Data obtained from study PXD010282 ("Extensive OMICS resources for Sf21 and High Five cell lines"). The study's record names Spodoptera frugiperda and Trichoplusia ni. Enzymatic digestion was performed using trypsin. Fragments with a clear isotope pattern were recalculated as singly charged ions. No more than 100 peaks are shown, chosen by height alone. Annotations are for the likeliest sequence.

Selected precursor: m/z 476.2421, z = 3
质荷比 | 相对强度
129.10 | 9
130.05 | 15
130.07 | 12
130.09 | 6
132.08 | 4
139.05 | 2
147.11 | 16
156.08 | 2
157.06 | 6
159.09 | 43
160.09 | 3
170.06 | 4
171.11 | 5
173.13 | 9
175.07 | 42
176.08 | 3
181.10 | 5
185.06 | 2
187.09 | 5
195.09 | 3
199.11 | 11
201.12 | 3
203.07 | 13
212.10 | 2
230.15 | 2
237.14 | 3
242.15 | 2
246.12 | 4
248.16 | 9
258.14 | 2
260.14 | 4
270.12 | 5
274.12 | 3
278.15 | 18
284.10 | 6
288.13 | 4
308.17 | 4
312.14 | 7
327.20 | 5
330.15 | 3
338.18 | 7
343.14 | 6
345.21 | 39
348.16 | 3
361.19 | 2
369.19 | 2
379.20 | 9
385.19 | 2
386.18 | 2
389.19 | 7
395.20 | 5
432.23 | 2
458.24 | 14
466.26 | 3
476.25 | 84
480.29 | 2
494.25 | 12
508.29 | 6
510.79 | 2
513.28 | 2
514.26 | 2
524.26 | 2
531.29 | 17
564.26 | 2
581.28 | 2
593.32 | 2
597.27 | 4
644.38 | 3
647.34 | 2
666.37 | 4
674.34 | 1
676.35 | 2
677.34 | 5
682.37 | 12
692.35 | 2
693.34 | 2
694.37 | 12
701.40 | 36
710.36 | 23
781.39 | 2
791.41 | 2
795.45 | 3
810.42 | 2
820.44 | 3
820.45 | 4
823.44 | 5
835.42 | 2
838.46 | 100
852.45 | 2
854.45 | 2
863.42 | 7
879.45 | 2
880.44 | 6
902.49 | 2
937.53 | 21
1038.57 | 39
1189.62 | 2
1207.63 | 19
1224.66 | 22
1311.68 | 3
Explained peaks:
838.46 → y(7)
159.09 → W immonium
175.07 → a(2)
1038.57 → y(9)
345.21 → y(3)
701.40 → y(6)
1224.66 → y(10)
937.53 → y(8)
1207.63 → y(10)-17
531.29 → y(4)
147.11 → y(1)
203.07 → b(2)
494.25 → int. HGIW
199.11 → int. PT
248.16 → y(2)
129.10 → y(1)-18
173.13 → int. TV-28
338.18 → int. TVH
130.09 → y(1)-17
395.20 → int. TVHG
270.12 → int. WT-18
171.11 → int. GI
181.10 → int. PT-18
327.20 → y(3)-18
288.13 → int. WT
260.14 → int. WT-28
246.12 → int. SW-28
308.17 → int. HGI
820.45 → y(7)-18
160.09 → W immonium M+1
644.38 → y(5)
274.12 → int. SW
176.08 → a(2) M+1
1311.68 → y(11)
195.09 → int. HG
201.12 → int. TV
237.14 → int. VH
510.79 → y(9)-18^2
581.28 → b(10)-18^2
185.06 → b(2)-18
230.15 → y(2)-18
513.28 → y(4)-18
524.26 → int. WTVH
385.19 → int. WPT
514.26 → y(4)-17
647.34 → y(11)-18^2
Peptide matches: {"DSWTVHGIWPTK": "high"}
Chemical formula: C67H95N17O18
Precursor mass error: +0.3 ppm
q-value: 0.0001